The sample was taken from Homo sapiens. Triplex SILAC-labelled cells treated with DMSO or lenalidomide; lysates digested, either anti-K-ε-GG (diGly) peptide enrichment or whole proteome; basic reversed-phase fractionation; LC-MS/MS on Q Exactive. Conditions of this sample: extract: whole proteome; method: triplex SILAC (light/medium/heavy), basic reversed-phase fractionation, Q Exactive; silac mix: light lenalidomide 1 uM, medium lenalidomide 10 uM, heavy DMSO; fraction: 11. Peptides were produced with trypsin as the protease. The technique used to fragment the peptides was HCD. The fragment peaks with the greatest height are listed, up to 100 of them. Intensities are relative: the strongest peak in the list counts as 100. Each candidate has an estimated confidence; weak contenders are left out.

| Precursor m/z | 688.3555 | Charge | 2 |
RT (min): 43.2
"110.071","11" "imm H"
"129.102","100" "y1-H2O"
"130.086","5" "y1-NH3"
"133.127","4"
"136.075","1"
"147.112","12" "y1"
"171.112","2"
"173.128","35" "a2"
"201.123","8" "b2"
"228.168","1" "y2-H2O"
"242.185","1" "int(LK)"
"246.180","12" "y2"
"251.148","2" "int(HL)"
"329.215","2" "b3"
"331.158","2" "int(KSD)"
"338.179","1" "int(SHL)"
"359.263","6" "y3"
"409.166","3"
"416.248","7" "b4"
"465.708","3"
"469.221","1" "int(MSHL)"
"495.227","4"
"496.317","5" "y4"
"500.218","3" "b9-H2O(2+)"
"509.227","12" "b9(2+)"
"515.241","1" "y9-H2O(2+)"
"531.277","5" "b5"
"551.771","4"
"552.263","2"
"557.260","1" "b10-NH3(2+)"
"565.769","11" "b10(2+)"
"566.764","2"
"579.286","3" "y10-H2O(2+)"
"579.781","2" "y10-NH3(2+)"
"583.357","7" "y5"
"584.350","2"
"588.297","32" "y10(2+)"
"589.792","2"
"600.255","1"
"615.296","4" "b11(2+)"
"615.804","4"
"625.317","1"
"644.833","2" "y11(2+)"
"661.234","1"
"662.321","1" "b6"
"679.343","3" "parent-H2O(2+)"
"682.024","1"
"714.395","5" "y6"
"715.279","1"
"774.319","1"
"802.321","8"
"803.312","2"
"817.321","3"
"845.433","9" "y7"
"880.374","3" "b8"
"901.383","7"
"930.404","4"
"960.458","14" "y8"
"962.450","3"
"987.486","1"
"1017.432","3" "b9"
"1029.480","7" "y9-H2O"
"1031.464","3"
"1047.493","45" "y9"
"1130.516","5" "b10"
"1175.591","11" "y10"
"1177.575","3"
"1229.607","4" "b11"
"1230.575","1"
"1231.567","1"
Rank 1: SLKSDMMSHLVK [near certain, 99%]
Modified residues: none | Formula: C58H102N16O18S2 | Intensity explained: 84% | From protein: DNA replication licensing factor MCM5 (MCM5, P33992) | Taxon: Homo sapiens | Precursor neutral mass: 1374.696 Da | Residues whose order the peaks leave open: none